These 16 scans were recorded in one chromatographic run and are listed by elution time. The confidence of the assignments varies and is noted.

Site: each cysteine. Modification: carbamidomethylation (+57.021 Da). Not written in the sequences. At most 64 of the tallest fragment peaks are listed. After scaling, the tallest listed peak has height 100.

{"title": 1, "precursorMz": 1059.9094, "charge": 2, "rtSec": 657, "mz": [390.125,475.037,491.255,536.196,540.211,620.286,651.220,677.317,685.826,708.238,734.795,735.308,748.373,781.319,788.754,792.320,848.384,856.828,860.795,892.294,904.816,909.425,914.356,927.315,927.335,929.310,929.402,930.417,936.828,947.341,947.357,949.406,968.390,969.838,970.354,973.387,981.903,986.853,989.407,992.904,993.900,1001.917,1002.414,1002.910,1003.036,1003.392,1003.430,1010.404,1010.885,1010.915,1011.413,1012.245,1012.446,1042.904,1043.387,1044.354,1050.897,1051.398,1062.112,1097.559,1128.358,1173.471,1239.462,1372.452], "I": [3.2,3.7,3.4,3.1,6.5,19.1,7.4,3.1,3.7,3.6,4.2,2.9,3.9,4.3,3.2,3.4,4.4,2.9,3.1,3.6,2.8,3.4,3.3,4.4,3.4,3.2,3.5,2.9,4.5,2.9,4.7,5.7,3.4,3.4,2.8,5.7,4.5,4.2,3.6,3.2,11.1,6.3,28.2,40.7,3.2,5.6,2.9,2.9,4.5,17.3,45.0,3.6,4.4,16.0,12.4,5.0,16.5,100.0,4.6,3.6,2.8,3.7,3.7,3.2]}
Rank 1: QYDEDGHTS(+79.97)EEKEGDATK (90%); or QYDEDGHT(+79.97)SEEKEGDATK (5%)
Precursor mass error: -1.0 ppm; Species: Homo sapiens; Measured neutral mass: 2117.804 Da; Order not shown by the fragments: Q1-Y2, H7-T8, S9-E11, G14-T17
Peak identities, taking the likeliest candidate: 1051.398 parent-17^2, 620.286 y6, 1010.915 parent-98^2, 1050.897 parent-18^2, 651.220 b5, 734.795 y13^2, 986.853 b17^2, 748.373 y7, 685.826 y13-98^2, 1173.471 y10, 708.238 b6, 892.294 b15-17^2, 792.320 y14^2, 491.255 y5, 927.335 b16-18^2, 914.356 y16^2, 929.310 b8-17, 390.125 b3-17, 536.196 b4, 856.828 y15^2

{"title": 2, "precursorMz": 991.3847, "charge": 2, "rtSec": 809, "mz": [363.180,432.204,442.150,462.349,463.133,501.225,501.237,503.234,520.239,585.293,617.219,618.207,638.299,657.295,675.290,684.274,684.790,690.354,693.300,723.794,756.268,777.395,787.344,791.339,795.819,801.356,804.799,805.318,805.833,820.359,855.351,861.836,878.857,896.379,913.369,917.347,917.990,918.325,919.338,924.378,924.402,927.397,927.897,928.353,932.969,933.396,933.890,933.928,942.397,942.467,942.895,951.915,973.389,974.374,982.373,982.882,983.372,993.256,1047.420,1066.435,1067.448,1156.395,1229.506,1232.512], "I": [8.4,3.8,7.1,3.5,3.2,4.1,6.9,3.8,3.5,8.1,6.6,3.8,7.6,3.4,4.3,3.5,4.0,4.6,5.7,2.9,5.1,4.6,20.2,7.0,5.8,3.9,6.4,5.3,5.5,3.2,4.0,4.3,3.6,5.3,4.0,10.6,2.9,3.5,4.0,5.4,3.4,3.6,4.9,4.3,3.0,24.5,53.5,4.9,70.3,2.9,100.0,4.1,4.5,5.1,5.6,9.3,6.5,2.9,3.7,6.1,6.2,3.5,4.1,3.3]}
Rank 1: RHQYSDYDYHSS(+79.97)SEK (40%); or RHQYSDYDYHSSS(+79.97)EK (35%); or RHQYSDYDYHS(+79.97)SSEK (20%)
Species: Homo sapiens; Measured neutral mass: 1980.755 Da
Peak identities, taking the likeliest candidate: 942.895 parent-98^2 isotope, 942.397 parent-98^2, 933.396 b7-17, 787.344 b6, 917.347 y7, 982.882 parent-17^2, 585.293 b4, 617.219 y5, 795.819 y13-98^2, 982.373 parent-18^2, 432.204 y4-98, 1047.420 b8-18, 918.325 b14^2

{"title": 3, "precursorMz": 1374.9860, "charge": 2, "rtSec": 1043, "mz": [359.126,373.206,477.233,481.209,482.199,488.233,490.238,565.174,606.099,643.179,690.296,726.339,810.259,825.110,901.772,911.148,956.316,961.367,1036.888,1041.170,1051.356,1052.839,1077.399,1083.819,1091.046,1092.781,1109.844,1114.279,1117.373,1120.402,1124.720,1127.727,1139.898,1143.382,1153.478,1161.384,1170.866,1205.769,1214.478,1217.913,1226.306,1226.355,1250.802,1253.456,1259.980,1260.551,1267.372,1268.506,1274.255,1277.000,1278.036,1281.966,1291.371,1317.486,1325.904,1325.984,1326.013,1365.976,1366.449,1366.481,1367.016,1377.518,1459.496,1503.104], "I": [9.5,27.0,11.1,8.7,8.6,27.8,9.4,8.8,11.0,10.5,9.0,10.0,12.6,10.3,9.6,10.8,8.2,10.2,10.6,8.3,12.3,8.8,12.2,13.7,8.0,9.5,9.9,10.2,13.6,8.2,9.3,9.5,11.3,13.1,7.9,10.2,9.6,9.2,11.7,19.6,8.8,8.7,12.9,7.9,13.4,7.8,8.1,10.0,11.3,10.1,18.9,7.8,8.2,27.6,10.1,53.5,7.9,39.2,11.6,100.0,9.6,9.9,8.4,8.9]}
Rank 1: EGQPSPADEKGNDS(+79.97)DGEGES(+79.97)DDPEK (45%); or EGQPS(+79.97)PADEKGNDS(+79.97)DGEGESDDPEK (35%); or EGQPS(+79.97)PADEKGNDSDGEGES(+79.97)DDPEK (10%)
Species: Homo sapiens; Measured neutral mass: 2747.957 Da
Peak identities, taking the likeliest candidate: 1366.481 parent-17^2, 1325.984 parent-98^2, 1365.976 parent-18^2, 488.233 y4, 373.206 y3, 1217.913 y22^2, 1117.373 y20-17^2, 1139.898 b22-98^2, 481.209 b5-18, 956.316 y8, 1120.402 y21-98^2, 1281.966 y23^2

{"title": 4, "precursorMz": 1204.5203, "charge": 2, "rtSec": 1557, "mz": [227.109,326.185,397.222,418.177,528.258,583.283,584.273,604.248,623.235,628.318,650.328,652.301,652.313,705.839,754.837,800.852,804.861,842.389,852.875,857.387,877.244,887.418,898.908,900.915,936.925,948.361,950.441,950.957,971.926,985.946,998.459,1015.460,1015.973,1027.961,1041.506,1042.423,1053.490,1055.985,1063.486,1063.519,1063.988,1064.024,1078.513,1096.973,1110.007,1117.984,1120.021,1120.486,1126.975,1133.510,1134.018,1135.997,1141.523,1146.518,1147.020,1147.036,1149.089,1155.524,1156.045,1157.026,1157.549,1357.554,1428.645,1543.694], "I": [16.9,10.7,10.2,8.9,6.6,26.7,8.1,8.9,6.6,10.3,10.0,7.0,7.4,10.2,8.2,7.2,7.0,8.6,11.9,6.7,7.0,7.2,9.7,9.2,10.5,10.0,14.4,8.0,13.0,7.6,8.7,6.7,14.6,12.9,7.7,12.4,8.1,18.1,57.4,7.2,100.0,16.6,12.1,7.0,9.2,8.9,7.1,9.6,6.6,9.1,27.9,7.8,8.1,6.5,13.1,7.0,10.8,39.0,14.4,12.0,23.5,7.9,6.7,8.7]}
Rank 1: TT(+79.97)PPPGRPPAPSSEEEDGEAVAH (55%); or T(+79.97)TPPPGRPPAPSSEEEDGEAVAH (35%)
Species: Homo sapiens; Measured neutral mass: 2407.026 Da
Peak identities, taking the likeliest candidate: 1063.988 y21^2 isotope, 1063.486 y21^2, 1155.524 parent-98^2, 583.283 y6, 227.109 y2, 326.185 y3, 397.222 y4, 1117.984 b22-18^2, 1126.975 b22^2

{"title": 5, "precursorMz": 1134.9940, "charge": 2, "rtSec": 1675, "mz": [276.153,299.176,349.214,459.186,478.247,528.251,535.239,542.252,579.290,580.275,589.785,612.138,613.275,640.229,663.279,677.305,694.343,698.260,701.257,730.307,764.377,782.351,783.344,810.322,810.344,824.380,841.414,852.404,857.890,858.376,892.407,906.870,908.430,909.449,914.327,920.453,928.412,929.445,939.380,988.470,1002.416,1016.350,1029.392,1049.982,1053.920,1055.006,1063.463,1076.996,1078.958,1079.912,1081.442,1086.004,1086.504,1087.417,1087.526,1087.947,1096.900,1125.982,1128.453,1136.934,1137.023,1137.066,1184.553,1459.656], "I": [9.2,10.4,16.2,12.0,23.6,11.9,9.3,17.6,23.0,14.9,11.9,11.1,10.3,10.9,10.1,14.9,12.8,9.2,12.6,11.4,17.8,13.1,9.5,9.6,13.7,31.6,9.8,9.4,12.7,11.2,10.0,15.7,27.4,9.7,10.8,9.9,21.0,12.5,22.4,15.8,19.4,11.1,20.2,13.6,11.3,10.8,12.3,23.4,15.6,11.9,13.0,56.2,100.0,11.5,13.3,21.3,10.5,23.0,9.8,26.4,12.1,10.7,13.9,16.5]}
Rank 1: TKS(+79.97)ENGLEFTSSGSANTETTK (70%); or T(+79.97)KSENGLEFTSSGSANTETTK (30%)
Species: Homo sapiens; Measured neutral mass: 2267.973 Da
Peak identities, taking the likeliest candidate: 1086.504 parent-98^2 isotope, 1086.004 parent-98^2, 908.430 y9, 478.247 y4, 579.290 y5, 1125.982 parent-18^2, 939.380 b8, 928.412 y18-17^2, 1002.416 b19-18^2, 764.377 y7, 542.252 b5-98, 1459.656 y14, 349.214 y3, 988.470 b9-98, 810.344 b7, 640.229 b5, 299.176 b3-98, 841.414 b8-98

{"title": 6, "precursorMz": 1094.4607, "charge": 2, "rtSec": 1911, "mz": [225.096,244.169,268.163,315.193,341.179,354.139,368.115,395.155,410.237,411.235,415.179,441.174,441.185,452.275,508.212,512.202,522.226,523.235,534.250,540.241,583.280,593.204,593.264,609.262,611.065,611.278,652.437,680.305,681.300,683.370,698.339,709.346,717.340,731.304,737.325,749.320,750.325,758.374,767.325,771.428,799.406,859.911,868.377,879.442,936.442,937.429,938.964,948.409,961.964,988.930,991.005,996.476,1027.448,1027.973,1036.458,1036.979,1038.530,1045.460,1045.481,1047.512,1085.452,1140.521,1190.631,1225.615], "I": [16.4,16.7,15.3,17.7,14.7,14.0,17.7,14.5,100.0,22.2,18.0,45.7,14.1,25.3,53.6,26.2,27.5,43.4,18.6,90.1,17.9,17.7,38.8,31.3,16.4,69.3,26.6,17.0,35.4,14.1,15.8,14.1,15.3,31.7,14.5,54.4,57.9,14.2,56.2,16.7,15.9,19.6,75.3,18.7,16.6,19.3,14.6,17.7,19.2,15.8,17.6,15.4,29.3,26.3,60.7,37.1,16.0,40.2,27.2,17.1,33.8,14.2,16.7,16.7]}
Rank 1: TDHSVAS(+79.97)SPSSAISTATPS(+79.97)PK (40%); or TDHSVASS(+79.97)PSSAISTATPS(+79.97)PK (40%); or TDHSVASSPSS(+79.97)AISTATPS(+79.97)PK (10%); or TDHSVASSPS(+79.97)SAISTATPS(+79.97)PK (5%)
Species: Homo sapiens; Measured neutral mass: 2186.907 Da
Peak identities, taking the likeliest candidate: 410.237 y4-98, 540.241 b5, 868.377 y8, 611.278 b6, 767.325 b8-98, 508.212 y4, 441.174 b4, 593.264 b6-18, 1085.452 parent-18^2, 609.262 y5, 522.226 b5-18, 1045.481 parent-98^2, 937.429 y19-98^2, 583.280 a6, 680.305 y6, 244.169 y2, 225.096 internal HS, 683.370 y7-98, 354.139 b3

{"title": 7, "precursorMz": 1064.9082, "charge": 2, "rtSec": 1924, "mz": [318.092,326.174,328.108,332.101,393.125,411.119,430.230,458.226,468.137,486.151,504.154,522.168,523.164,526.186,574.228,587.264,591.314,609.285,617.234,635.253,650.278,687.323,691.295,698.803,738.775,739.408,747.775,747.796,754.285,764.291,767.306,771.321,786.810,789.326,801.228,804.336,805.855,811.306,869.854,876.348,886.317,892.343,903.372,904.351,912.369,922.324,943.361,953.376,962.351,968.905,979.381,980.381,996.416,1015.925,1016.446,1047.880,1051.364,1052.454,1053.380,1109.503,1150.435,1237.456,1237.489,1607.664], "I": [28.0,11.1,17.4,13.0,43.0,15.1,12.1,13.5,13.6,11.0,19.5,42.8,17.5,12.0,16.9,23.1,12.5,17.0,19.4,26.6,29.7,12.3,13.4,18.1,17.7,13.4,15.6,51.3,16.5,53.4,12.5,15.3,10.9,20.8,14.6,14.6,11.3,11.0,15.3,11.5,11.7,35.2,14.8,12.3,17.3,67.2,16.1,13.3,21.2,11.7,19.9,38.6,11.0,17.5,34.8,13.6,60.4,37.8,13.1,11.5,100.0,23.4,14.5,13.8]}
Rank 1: IHSNSSS(+79.97)EEVSQELESDDG (30%); or IHSNSS(+79.97)SEEVSQELESDDG (25%); or IHSNS(+79.97)SSEEVSQELESDDG (25%); or IHS(+79.97)NSSSEEVSQELESDDG (20%)
Species: Homo sapiens; Measured neutral mass: 2127.802 Da
Peak identities, taking the likeliest candidate: 1150.435 b10, 922.324 b8, 1051.364 b9, 764.291 y7, 747.796 b13^2, 393.125 y4, 522.168 y5, 1052.454 b10-98, 892.343 y8, 318.092 internal SDD, 635.253 y6, 962.351 y9-17, 979.381 y9, 504.154 y5-18, 617.234 y6-18, 698.803 b13-98^2, 738.775 b13-18^2, 1015.925 parent-98^2, 912.369 b16^2, 903.372 b16-18^2, 804.336 b14^2, 1237.489 b11, 1607.664 b14, 458.226 internal SQEL, 526.186 b9^2

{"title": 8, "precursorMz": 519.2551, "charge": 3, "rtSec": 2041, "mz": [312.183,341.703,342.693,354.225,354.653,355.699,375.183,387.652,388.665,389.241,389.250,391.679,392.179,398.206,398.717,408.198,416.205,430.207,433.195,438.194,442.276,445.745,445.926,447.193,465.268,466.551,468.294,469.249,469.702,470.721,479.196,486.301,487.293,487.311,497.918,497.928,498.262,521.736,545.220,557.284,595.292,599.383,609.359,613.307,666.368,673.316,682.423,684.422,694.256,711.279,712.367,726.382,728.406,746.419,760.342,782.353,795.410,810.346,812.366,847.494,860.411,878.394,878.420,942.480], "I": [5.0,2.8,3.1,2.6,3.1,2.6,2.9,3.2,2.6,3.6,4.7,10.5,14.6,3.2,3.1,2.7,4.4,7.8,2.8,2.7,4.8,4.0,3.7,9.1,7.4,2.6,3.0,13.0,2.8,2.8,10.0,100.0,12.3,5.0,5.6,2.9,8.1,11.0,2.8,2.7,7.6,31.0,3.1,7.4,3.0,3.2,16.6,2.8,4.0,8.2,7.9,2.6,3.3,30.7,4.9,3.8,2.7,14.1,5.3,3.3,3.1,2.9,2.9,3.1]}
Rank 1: RKS(+79.97)DSGVM(+15.99)LPTLR (90%); or RKSDS(+79.97)GVM(+15.99)LPTLR (10%)
Precursor mass error: -9.9 ppm; Species: Homo sapiens; Measured neutral mass: 1554.743 Da; Order not shown by the fragments: R1-G6, T11-R13
Peak identities, taking the likeliest candidate: 486.301 y4, 599.383 y5, 746.419 y6, 682.423 y6-64, 810.346 b7, 469.249 b4-98, 479.196 b8^2, 711.279 b6, 712.367 b7-98, 430.207 b8-98^2, 613.307 b6-98, 389.250 y3, 694.256 b6-17, 782.353 a7, 728.406 y6-18, 468.294 y4-18, 497.928 parent-64^3, 354.225 b3-98

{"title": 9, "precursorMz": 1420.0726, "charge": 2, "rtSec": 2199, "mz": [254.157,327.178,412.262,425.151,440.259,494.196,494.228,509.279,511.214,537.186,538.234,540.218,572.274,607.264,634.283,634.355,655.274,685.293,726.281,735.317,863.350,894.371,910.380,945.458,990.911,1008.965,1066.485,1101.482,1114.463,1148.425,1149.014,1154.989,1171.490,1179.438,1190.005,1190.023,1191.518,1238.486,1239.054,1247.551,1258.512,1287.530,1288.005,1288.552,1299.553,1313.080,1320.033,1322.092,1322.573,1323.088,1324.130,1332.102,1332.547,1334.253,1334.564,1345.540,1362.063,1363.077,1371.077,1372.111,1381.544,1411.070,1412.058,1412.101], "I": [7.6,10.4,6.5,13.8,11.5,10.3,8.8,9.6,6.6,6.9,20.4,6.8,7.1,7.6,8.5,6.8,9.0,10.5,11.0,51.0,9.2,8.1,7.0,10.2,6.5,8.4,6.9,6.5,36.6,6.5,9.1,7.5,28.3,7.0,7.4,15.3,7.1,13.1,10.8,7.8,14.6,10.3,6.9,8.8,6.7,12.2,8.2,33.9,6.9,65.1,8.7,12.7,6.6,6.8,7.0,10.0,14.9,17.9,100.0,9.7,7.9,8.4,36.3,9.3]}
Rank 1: S(+79.97)RTLS(+79.97)QSSESGTLSSGPPGHTMEVSC (65%); or S(+79.97)RTLSQSS(+79.97)ESGTLSSGPPGHTMEVSC (5%); or S(+79.97)RTLSQSSES(+79.97)GTLSSGPPGHTMEVSC (5%)
Measured neutral mass: 2838.131 Da
Peak identities, taking the likeliest candidate: 1371.077 parent-98^2, 735.317 b6-98, 1114.463 y10, 1171.490 y11, 538.234 b4, 1258.512 y12, 425.151 b3, 440.259 b4-98, 726.281 y6, 327.178 b3-98, 494.196 y4, 1287.530 b24^2, 1345.540 y13, 863.350 y7, 1411.070 parent-18^2, 607.264 b5-98

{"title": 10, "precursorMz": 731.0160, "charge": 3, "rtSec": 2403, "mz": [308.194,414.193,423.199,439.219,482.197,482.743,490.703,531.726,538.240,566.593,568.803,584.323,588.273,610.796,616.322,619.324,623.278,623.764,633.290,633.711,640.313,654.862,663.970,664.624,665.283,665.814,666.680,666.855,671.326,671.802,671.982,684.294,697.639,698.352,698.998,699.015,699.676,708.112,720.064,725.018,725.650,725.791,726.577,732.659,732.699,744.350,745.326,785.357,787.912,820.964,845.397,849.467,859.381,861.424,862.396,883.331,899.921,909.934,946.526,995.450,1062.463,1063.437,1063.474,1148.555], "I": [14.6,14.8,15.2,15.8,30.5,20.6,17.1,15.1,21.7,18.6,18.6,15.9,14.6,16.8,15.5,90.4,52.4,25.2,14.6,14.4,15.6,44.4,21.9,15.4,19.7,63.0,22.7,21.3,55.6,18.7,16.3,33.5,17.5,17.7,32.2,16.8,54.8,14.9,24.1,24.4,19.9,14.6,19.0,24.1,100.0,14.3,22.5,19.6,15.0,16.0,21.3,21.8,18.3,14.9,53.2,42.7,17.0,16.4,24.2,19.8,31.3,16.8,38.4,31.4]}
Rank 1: AHGSEPPSVPGLPDQSS(+79.97)PVPR (75%); or AHGSEPPSVPGLPDQS(+79.97)SPVPR (15%)
Species: Homo sapiens; Measured neutral mass: 2190.026 Da
Peak identities, taking the likeliest candidate: 671.326 b14^2, 862.396 b9, 1063.474 y9 isotope, 1062.463 y9, 482.197 b5, 725.018 parent-18^3, 745.326 b8-18, 482.743 y9-98^2, 698.352 parent-98^3, 616.322 y12-98^2, 531.726 y9^2, 588.273 y10^2

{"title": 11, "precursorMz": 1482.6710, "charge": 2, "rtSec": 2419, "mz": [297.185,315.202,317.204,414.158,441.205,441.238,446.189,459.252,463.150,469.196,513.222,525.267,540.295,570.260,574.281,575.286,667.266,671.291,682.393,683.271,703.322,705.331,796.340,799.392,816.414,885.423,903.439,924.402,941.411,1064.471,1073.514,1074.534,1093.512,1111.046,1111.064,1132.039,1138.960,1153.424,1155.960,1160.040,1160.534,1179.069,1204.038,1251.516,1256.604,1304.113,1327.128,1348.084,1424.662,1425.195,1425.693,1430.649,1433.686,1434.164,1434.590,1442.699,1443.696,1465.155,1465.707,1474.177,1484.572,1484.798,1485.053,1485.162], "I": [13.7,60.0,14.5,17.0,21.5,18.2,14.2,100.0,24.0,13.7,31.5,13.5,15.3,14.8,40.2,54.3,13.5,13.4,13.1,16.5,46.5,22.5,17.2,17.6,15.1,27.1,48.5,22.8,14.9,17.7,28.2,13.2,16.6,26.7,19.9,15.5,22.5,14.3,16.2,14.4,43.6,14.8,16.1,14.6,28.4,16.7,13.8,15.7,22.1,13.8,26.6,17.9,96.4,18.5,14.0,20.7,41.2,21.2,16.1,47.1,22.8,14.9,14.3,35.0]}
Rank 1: SQVSEDGTLRS(+79.97)LEPEPQQSLEDGSPAK (65%); or S(+79.97)QVSEDGTLRSLEPEPQQSLEDGSPAK (20%)
Species: Homo sapiens; Measured neutral mass: 2963.327 Da
Peak identities, taking the likeliest candidate: 459.252 y5, 1433.686 parent-98^2, 315.202 y3, 903.439 y9, 703.322 y7, 574.281 y6, 513.222 b5-18, 1256.604 y12, 1073.514 b10, 885.423 y9-18, 441.205 internal PQQS, 1111.064 y21-98^2, 441.238 y5-18, 1430.649 y26-17^2, 816.414 y8, 1160.040 y21^2

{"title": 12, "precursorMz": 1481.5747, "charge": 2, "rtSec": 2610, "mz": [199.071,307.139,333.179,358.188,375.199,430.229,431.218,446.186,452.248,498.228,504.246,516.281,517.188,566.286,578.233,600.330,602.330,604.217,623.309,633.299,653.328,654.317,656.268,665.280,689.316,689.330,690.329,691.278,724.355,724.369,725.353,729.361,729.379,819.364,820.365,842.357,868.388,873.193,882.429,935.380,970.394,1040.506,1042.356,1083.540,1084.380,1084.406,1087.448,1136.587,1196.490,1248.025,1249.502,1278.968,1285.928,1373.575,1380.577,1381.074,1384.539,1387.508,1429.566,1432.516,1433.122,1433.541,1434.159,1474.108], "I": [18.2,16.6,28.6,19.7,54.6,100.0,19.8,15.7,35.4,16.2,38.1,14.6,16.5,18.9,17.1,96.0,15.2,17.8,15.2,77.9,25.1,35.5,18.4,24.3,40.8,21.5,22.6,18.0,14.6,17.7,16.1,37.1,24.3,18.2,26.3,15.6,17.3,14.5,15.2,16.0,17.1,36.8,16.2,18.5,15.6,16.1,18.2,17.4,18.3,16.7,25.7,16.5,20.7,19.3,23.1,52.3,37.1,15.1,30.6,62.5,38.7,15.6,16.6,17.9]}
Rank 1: DSQDASAEQS(+79.97)DHDDEVASLASASGGFGTK (35%); or DSQDASAEQSDHDDEVAS(+79.97)LASASGGFGTK (35%); or DSQDAS(+79.97)AEQSDHDDEVASLASASGGFGTK (15%)
Species: Homo sapiens; Measured neutral mass: 2961.135 Da
Peak identities, taking the likeliest candidate: 1381.074 y27^2 isotope, 452.248 y4, 653.328 y7, 1380.577 y27^2, 566.286 y6, 604.217 b6, 724.369 y8, 517.188 b5, 882.429 y10

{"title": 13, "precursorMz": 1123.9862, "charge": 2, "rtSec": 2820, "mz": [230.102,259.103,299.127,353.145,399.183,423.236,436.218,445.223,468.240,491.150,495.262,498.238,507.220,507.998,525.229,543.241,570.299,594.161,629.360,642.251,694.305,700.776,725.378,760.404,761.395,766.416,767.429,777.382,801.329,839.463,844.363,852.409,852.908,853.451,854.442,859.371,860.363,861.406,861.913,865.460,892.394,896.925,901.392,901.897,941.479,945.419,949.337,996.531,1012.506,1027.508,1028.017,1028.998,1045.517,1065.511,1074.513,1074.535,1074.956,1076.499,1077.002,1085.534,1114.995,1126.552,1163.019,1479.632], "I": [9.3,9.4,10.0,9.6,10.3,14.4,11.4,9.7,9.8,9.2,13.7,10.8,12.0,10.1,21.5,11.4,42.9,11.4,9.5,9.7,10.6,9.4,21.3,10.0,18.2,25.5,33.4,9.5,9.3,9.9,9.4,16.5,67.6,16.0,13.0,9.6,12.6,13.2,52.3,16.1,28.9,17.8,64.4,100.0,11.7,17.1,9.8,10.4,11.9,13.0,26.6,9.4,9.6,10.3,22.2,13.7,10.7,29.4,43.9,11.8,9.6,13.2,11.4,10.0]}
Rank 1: GTEASPPQNNS(+79.97)GSSSPVFTFR (75%); or GTEASPPQNNSGSS(+79.97)SPVFTFR (5%)
Species: Homo sapiens; Measured neutral mass: 2245.958 Da
Peak identities, taking the likeliest candidate: 901.897 y16^2 isotope, 901.392 y16^2, 570.299 y4, 892.394 y16-18^2, 766.416 y6, 525.229 b6-18, 852.409 y16-98^2, 853.451 y7, 423.236 y3, 1027.508 y9, 543.241 b6, 1479.632 y13, 1114.995 parent-18^2, 844.363 y15-17^2

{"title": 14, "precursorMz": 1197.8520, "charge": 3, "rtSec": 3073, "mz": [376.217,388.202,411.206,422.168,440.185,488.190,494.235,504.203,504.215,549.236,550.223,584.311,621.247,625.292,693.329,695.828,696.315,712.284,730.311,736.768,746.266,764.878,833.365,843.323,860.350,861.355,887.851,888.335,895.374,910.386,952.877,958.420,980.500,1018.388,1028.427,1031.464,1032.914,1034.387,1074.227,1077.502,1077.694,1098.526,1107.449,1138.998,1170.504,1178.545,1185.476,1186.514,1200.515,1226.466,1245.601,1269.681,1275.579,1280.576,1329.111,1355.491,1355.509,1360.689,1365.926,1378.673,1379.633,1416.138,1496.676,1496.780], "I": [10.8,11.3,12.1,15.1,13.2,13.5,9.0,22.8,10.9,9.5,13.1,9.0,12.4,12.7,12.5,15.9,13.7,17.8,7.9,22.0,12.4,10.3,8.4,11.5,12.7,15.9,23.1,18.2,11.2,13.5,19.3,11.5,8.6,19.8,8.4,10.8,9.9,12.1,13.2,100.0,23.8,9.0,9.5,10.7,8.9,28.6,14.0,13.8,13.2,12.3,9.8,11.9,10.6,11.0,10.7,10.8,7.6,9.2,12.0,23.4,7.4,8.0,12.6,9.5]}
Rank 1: M(+15.99)QDLPEES(+79.97)SLEYQQEYFVTTPGTETSETQK (55%); or M(+15.99)QDLPEESS(+79.97)LEYQQEYFVTTPGTETSETQK (30%)
Species: Homo sapiens; Measured neutral mass: 3590.534 Da
Peak identities, taking the likeliest candidate: 1077.502 y10, 1178.545 y11, 1378.673 y13, 712.284 b6-18, 440.185 internal EYF, 693.329 y6, 1226.466 b10, 504.215 b4, 376.217 y3, 730.311 b6, 1355.509 b11

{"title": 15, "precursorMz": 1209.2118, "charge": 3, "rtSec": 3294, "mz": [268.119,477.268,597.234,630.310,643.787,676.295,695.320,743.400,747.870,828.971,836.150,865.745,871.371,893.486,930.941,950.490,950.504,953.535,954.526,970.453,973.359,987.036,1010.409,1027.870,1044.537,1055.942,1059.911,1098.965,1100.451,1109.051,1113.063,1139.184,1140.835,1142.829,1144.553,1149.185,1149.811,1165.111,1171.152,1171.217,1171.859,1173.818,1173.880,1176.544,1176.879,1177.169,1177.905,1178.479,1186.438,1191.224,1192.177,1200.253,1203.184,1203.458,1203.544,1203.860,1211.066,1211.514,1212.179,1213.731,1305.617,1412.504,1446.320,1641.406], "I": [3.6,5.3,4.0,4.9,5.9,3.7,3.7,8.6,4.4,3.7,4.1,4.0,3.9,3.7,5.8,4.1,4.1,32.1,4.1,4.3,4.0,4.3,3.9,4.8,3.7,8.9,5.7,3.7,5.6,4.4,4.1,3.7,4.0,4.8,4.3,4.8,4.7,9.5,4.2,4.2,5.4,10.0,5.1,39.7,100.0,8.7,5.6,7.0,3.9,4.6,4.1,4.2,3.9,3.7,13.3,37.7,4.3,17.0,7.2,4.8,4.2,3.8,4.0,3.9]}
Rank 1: IS(+79.97)ENYSDKS(+79.97)DIENADESSSSILKPLISPAAER (15%); or ISENYS(+79.97)DKS(+79.97)DIENADESSSSILKPLISPAAER (5%); or IS(+79.97)ENYS(+79.97)DKSDIENADESSSSILKPLISPAAER (5%)
Measured neutral mass: 3624.614 Da
Peak identities, taking the likeliest candidate: 1176.879 parent-98^3 isotope, 1176.544 parent-98^3, 953.535 y9, 1203.544 parent-17^3, 743.400 y7, 477.268 y9^2, 630.310 y6, 950.504 y18^2, 1203.184 parent-18^3, 1412.504 b11, 676.295 b6-98

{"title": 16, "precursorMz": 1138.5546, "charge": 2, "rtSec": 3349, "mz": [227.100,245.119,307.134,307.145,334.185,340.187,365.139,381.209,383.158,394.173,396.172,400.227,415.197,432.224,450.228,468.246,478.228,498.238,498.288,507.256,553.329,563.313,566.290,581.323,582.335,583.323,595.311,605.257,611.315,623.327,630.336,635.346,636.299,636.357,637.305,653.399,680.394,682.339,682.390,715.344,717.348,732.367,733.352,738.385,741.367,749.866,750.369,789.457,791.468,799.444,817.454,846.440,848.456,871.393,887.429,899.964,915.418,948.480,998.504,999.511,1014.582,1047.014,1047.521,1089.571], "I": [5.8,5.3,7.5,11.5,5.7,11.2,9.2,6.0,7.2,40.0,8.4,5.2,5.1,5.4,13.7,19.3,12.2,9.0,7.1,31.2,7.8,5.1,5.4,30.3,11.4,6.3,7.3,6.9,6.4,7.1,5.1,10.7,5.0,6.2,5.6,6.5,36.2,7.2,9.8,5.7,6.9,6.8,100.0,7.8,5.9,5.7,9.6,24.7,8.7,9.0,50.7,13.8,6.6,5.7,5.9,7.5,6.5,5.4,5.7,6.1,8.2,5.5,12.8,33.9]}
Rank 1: LS(+79.97)PTSLVHPVMSTLPELSCK (75%); or LSPTS(+79.97)LVHPVMSTLPELSCK (15%); or LSPT(+79.97)SLVHPVMSTLPELSCK (5%)
Species: Homo sapiens; Measured neutral mass: 2275.095 Da
Peak identities, taking the likeliest candidate: 733.352 y6, 817.454 b8-98, 394.173 y3, 680.394 b7-98, 1089.571 parent-98^2, 507.256 y4, 581.323 b6-98, 468.246 b5-98, 846.440 y7, 307.145 y2, 340.187 internal LPE, 635.346 internal PTSLVH, 750.369 y13^2 isotope, 498.288 internal PTSLV, 915.418 b8, 381.209 b4-98, 741.367 y13-17^2, 887.429 a8, 227.100 internal PE, 334.185 internal VHP, 998.504 y18^2, 715.344 y6-18, 749.866 y13^2, 415.197 internal PVMS, 636.299 y5

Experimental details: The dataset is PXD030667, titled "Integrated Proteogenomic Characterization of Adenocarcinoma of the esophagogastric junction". Biological source: Homo sapiens. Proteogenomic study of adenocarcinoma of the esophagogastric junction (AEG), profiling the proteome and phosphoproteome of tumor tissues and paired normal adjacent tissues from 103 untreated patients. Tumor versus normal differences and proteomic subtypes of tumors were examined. Digestion enzyme: trypsin. Acquisition instrument: autoflex.